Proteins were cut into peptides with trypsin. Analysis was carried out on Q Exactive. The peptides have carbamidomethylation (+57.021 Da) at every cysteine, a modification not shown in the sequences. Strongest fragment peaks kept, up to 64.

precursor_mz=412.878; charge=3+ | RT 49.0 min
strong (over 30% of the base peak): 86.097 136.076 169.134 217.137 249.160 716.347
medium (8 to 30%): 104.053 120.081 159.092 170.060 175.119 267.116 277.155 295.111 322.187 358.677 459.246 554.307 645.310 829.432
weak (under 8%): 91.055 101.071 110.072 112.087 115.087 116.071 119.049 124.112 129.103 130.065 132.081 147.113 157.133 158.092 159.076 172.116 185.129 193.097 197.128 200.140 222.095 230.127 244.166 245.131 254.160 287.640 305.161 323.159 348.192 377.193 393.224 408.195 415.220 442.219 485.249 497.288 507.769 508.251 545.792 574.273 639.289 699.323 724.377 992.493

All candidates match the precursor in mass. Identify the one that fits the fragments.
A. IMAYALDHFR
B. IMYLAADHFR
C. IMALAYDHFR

B (IMYLAADHFR). The number of matched b and y ions is 8 for A, 15 for B and 8 for C.

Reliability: secure
Interpreted peaks: immonium L/I 86.097 | immonium M 104.053 | immonium H 110.072 | immonium R-17 112.087 | immonium F 120.081 | immonium Y 136.076 | LA-28 internal 157.133 | y1-17 158.092 | y1 175.119 | LA internal 185.129 | a2 217.137 | y3(2+) 230.127 | b2 245.131 | YL-28 internal 249.160 | MY-28 internal 267.116 | YL internal 277.155 | y4(2+) 287.640 | MY internal 295.111 | y2-17 305.161 | y2 322.187 | y5(2+) 323.159 | YLA internal 348.192 | y6(2+) 358.677 | b3 408.195 | y7(2+) 415.220 | y3-17 442.219 | y3 459.246 | y4 574.273 | y5 645.310 | y6-17 699.323 | y6 716.347 | y7 829.432 | y8 992.493